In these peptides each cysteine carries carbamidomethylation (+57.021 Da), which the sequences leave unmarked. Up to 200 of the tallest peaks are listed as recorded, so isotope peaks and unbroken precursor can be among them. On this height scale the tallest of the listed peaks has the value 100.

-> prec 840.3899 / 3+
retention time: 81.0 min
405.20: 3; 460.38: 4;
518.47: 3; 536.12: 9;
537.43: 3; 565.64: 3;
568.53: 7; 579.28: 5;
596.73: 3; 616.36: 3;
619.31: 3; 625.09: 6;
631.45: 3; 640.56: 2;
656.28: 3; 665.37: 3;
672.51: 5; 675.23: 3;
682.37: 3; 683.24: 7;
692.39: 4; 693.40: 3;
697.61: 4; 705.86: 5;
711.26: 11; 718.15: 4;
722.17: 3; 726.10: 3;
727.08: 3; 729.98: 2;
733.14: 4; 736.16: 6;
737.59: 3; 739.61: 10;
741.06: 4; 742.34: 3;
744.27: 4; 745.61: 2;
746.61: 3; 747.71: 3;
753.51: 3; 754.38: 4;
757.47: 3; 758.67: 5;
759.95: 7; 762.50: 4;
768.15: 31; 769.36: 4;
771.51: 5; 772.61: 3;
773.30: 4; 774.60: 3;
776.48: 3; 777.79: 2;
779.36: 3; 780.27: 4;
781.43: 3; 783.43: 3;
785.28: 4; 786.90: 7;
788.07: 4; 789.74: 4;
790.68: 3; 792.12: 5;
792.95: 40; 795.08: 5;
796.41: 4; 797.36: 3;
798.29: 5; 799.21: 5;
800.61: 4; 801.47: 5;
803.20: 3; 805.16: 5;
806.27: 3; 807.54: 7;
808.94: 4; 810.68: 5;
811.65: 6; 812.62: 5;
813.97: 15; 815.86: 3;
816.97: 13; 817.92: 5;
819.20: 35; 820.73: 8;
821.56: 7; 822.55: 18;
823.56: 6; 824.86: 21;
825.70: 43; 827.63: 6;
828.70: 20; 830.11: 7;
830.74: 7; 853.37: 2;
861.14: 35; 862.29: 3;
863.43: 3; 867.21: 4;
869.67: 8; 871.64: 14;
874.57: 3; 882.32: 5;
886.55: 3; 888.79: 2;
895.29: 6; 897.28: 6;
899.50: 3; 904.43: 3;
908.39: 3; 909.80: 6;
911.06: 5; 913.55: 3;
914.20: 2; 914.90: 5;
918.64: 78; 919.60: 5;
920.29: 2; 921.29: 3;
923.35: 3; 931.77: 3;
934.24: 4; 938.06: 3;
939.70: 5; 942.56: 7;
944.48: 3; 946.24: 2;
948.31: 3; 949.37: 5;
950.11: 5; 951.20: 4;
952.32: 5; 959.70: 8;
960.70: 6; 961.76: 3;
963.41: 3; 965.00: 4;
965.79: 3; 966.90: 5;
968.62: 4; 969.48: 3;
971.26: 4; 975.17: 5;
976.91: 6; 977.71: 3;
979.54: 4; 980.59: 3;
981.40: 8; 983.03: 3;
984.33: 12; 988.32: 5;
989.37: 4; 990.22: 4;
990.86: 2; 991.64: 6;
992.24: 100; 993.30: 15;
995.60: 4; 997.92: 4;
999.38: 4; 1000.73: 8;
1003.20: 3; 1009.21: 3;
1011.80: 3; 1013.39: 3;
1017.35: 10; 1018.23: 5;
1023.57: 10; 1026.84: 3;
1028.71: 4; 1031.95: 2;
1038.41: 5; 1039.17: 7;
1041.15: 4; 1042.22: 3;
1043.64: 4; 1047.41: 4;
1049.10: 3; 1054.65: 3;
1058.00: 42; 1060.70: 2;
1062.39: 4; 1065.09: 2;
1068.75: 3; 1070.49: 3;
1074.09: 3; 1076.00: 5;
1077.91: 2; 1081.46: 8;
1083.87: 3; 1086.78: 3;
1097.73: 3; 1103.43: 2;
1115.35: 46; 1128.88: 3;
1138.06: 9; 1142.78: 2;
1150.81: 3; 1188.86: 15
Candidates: unassigned

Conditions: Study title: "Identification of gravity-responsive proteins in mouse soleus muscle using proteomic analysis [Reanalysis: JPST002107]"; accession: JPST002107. Derived from Mus musculus. Proteolytic enzyme: trypsin. Spectra were acquired by CID fragmentation; the instrument was LTQ Orbitrap Elite. Fragments were measured at unit resolution, so match them within 0.5 m/z.